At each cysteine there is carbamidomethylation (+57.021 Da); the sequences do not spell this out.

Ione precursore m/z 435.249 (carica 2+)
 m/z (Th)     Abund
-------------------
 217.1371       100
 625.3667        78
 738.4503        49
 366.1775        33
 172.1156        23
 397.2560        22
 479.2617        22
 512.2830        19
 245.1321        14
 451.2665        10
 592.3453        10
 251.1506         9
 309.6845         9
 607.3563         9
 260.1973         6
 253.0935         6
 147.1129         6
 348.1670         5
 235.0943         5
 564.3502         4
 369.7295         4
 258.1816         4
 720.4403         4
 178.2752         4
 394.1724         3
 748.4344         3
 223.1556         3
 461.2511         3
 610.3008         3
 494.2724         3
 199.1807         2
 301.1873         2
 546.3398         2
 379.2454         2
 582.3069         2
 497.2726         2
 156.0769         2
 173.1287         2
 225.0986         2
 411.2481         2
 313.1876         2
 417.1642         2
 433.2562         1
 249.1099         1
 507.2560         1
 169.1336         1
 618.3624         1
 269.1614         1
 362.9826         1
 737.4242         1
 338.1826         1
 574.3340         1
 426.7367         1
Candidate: MLLDHLK (99%)
Modifications: none | Share of listed intensity explained: 78% | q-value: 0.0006 | Neutral mass: 868.483 Da
Fragment ions: [(147.1129, "y1"), (217.1371, "a2"), (223.1556, "internal HL-CO"), (225.0986, "internal DH-CO"), (245.1321, "b2"), (251.1506, "internal HL"), (253.0935, "internal DH"), (260.1973, "y2"), (313.1876, "y5++"), (366.1775, "internal LDH"), (369.7295, "y6++"), (379.2454, "y3-H2O"), (397.2560, "y3"), (426.7367, "p-NH3++"), (479.2617, "internal LLDH"), (494.2724, "y4-H2O"), (512.2830, "y4"), (582.3069, "a5"), (607.3563, "y5-H2O"), (610.3008, "b5"), (625.3667, "y5"), (720.4403, "y6-H2O"), (738.4503, "y6")]

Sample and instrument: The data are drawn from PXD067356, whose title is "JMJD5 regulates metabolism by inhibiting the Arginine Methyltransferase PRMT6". Species listed for the study: Homo sapiens and Mus musculus. Experimental condition: genotype: JMJD5 wild type. Proteins were digested with trypsin. Data were collected with HCD fragmentation on Orbitrap Fusion Lumos.